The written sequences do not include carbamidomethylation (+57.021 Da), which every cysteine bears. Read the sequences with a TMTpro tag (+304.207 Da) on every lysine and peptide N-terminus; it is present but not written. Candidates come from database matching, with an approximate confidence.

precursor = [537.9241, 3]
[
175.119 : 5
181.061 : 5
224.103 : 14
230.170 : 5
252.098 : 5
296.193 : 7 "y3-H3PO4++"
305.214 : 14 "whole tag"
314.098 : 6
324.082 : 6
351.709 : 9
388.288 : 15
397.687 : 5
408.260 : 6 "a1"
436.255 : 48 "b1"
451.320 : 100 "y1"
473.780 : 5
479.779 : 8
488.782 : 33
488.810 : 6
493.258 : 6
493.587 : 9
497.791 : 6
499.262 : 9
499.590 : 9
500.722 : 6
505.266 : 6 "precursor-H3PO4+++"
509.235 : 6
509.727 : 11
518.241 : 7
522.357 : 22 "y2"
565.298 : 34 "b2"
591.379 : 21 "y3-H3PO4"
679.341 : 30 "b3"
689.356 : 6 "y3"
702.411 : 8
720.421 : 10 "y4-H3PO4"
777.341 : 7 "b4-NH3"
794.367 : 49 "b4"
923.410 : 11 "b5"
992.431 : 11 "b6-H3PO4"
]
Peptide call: MENDES[Phospho]AK
How sure: high, 99%
Calculated monoisotopic mass: 1610.7508 Da; Precursor mass error: -0.2 ppm; Explained intensity: 65%; Bonds covered: 7 of 7; Source protein: Myelin expression factor 2 (MYEF2, Q9P2K5); Location: 54-61

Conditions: The sample was taken from Homo sapiens. Conditions of this sample: run type: fraction series; extract: Fe-NTA phosphopeptide enrichment; fraction: 11. Proteolytic enzyme: trypsin. The mass spectrometer used was Orbitrap Ascend, with HCD as the fragmentation method.